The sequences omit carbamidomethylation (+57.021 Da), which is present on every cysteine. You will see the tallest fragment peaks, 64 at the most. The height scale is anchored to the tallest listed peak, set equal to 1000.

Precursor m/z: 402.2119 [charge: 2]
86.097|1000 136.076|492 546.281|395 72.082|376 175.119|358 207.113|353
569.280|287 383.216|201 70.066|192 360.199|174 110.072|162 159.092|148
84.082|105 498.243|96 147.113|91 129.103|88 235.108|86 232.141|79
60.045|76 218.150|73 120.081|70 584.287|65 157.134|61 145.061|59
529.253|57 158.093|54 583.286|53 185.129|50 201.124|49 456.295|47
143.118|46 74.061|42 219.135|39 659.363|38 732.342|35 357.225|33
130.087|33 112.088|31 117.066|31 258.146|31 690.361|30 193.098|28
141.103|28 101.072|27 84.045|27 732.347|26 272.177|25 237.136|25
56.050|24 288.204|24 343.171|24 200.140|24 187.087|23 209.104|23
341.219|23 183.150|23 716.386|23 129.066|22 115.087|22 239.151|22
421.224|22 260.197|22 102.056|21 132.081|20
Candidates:
1) SGLWQGR: near certain
Mods: none | Calculated monoisotopic mass: 802.4086 Da | Precursor mass error: +0.8 ppm | Backbone bonds with an ion: 6 of 6 | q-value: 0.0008 | From protein: Secreted protein (SRIMR7_38475, A0ABY3ZCP7)
Peaks accounted for: 86.097 [imm. L/I] | 546.281 [y4] | 175.119 [y1] | 360.199 [y3] | 159.092 [imm. W] | 232.141 [y2] | 60.045 [a1] | 145.061 [b2] | 529.253 [y4-NH3] | 158.093 [y1-NH3] | 659.363 [y5] | 112.088 [imm. R-NH3] | 117.066 [a2] | 258.146 [b3] | 101.072 [imm. Q] | 84.045 [imm. Q-NH3] | 343.171 [y3-NH3] | 716.386 [y6]

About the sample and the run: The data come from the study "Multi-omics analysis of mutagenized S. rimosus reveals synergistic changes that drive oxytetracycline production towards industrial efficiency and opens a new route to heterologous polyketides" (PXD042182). Species: Streptomyces rimosus subsp. rimosus. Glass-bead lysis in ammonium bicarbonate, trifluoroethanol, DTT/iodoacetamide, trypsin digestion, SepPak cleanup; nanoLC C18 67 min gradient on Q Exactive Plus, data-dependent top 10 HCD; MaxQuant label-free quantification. The sample: material: cells. The protein sample was treated with trypsin for digestion. Multiply charged fragments may be listed at their singly charged m/z, since the data were charge-deconvoluted.